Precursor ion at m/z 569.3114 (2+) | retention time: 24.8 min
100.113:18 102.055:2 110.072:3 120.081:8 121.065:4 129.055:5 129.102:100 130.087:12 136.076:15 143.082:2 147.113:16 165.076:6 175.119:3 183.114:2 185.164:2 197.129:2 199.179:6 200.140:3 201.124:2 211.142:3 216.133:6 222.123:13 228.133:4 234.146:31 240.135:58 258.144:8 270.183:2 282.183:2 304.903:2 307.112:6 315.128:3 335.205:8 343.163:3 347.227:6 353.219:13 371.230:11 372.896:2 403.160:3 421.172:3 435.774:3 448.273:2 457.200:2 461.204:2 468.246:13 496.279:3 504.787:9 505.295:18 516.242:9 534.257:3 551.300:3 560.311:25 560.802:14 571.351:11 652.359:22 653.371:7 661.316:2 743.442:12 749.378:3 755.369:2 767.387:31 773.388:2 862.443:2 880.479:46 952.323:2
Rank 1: EKLDFGTISK (confidence 99%)
Modifications: none
Formula: C51H84N12O17
Bonds covered: 9 of 9
Measured neutral mass: 1136.608 Da
Stretches of unproven order: none
Marked peaks: y1 147.113 | y2 234.146 | y3 347.227 | y4 448.273 | y5 505.295 | y6 652.359 | y7 767.387 | y8 880.479 | y9²⁺ 504.787 | b2 258.144 | b3 371.230 | y1-H2O 129.102 | y1-NH3 130.087 | y2-H2O 216.133 | y7-H2O 749.378 | y9-NH3²⁺ 496.279 | b2-H2O 240.135 | b3-H2O 353.219 | b4-H2O 468.246 | b7-H2O 773.388 | a1 102.055 | parent-H2O²⁺ 560.311 | parent-NH3²⁺ 560.802 | internal-IS-H2O 183.114 | internal-IS 201.124 | internal-DFGT 421.172 | Imm-F 120.081

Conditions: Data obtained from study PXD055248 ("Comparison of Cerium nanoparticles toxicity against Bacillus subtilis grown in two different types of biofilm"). The analysed material came from Bacillus subtilis. Sample conditions: strain: NCIB3610. The sample was digested using trypsin. Instrument for these spectra: Q Exactive.